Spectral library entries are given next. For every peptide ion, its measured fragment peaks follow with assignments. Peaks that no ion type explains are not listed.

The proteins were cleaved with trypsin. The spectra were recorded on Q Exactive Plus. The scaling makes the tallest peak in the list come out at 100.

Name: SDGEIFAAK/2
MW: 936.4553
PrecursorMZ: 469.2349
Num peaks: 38
84.045 6 Imm-E-H2O
84.081 13 Imm-K-NH3
86.097 45 Imm-L/I
88.040 5 Imm-D
102.055 10 Imm-E
120.081 13 Imm-F
129.102 23 y(1)-H2O
130.086 13 y(1)-NH3
145.060 6 int. DG-CO
147.112 37 y(1)
159.076 7 int. GE-CO
173.056 6 int. DG
175.071 96 a(2)
185.055 3 b(2)-H2O
187.071 19 int. GE
200.139 6 y(2)-H2O
203.066 98 b(2)
218.149 44 y(2)
219.112 5 int. FA
233.165 4 int. IF-CO
242.077 8 b(3)-H2O
260.087 21 b(3)
261.159 7 int. IF
289.186 44 y(3)
290.148 5 int. FAA
300.155 17 int. GEI
302.098 11 int. DGE
332.198 16 int. IFA
361.135 7 a(4)
371.119 23 b(4)-H2O
389.130 9 b(4)
436.254 66 y(4)
447.222 6 int. GEIF
461.237 6 int. EIFA
549.338 64 y(5)
678.378 12 y(6)
735.402 100 y(7)
850.427 16 y(8)
Estimated probability: 0.99

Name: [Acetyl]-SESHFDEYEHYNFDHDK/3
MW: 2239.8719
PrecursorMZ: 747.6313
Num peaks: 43
225.098 32 int. SH
241.081 43 b(2)-H2O
253.093 34 int. DH
259.092 11 b(2)
262.139 68 y(2)
399.198 87 y(3)
455.187 26 a(4)
465.174 39 b(4)-H2O
483.183 51 b(4)
514.220 14 y(4)
529.222 14 y(8)-H2O²⁺
538.233 49 y(8)²⁺
630.248 28 b(5)
632.591 17 y(14)³⁺
652.246 57 b(10)²⁺
661.286 23 y(5)
661.597 25 y(15)³⁺
684.280 12 y(10)²⁺
733.778 13 b(11)²⁺
739.798 14 y(11)-H2O²⁺
741.624 60 precursor-H2O³⁺
741.959 100 precursor-NH3³⁺
745.275 37 b(6)
757.327 13 y(6)-H2O
775.337 58 y(6)
790.795 15 b(12)²⁺
806.315 21 y(12)²⁺
806.813 37 y(12)²⁺ M+1
870.855 18 y(13)-H2O²⁺
874.320 63 b(7)
879.851 65 y(13)²⁺
913.334 14 b(14)-NH3²⁺
920.392 18 y(7)-H2O
921.843 46 b(14)²⁺
938.398 88 y(7)
948.380 29 y(14)²⁺
991.897 13 y(15)²⁺
1037.382 36 b(8)
1047.889 11 b(16)²⁺
1048.392 23 b(16)²⁺ M+1
1075.455 31 y(8)
1166.424 86 b(9)
1204.505 12 y(9)
Estimated probability: 0.99